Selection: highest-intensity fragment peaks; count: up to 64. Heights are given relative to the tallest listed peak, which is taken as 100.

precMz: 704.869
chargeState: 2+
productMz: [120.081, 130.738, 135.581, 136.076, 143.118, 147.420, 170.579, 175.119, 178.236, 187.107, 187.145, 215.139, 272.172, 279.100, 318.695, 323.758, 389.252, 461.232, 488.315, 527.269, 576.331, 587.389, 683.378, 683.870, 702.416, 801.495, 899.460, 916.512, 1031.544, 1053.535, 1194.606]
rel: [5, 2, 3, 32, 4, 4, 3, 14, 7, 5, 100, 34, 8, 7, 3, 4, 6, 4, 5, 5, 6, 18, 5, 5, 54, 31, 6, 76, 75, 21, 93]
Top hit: TLYDN[Deamidated]VDVVTIR
Posterior probability: 0.99
Modified residues: deamidation on N5; Chemical formula: C62H101N15O22; Backbone bonds with an ion: 9 of 11; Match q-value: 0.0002; Residues the ladder does not order: T1-L2, T10-I11
Peak assignments: 136.076 is immonium Y; 175.119 is y1; 187.145 is a2; 215.139 is b2; 279.100 is internal-YD; 389.252 is y3; 488.315 is y4; 587.389 is y5; 702.416 is y6; 801.495 is y7; 916.512 is y8; 1031.544 is y9; 1194.606 is y10

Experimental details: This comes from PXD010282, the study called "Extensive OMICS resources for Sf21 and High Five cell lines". Species in the dataset: Spodoptera frugiperda and Trichoplusia ni. The sample: strain: High Five; material: cells; extract: tryptic peptides, high pH reversed-phase prefractionated; method: MaxQuant Andromeda peak list, HCD FTMS. enzyme=trypsin. Peaks come from MaxQuant's processed lists, in which most multiply charged fragments are given as 1+.